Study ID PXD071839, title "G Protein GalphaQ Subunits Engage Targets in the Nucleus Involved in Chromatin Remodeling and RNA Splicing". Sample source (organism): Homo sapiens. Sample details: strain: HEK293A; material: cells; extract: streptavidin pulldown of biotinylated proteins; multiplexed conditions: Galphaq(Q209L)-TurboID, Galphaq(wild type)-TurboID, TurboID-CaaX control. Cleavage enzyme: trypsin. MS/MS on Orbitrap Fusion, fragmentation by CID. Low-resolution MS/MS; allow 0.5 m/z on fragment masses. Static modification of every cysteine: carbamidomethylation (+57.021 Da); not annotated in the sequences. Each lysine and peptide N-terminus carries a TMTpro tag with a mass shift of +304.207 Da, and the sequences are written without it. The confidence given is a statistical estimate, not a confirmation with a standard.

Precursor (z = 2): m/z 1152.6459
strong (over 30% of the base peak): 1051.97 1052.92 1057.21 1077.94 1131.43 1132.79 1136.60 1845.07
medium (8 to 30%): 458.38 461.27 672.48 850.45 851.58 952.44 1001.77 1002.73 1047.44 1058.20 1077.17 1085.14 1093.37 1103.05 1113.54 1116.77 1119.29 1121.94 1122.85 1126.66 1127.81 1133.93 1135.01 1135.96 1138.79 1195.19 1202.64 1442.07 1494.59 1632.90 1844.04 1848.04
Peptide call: GVPQIEVTFEIDVN(+0.98)GILR
Confidence in the match: 25%
Not ruled out: RYGAVEETAWKTER 5%; none of these 70%
Ion assignments, assuming the first: y4 458.38 | b2 461.27 | y6 672.48 | b12 1632.90 | y16 1844.04